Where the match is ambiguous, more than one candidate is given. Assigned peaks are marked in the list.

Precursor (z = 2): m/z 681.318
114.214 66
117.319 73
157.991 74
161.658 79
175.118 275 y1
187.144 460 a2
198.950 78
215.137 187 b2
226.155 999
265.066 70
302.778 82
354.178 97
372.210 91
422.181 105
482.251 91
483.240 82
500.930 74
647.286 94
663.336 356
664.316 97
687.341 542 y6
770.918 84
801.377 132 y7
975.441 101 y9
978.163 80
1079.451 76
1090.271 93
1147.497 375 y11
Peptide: TLGDSSNPGQTER
Certainty: strong
Modified residues: none; Molecular formula: C53H88N18O24; Theoretical neutral mass: 1360.6219 Da; Explained intensity: 41%; Bonds covered: 5 of 12; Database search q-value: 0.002; Species: Homo sapiens; Residues whose order the peaks leave open: T1-L2, G3-D4, P8-E12

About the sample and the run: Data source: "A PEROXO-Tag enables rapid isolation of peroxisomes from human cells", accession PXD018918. This one is from Homo sapiens. Recorded for this sample: strain: HEK293T; material: whole-cell lysate; extract: none (whole-cell digest); pool: Control-PEROXO and HA-PEROXO cells combined, high pH fractionated. Protease for the digest: trypsin. MS used: Q Exactive HF-X.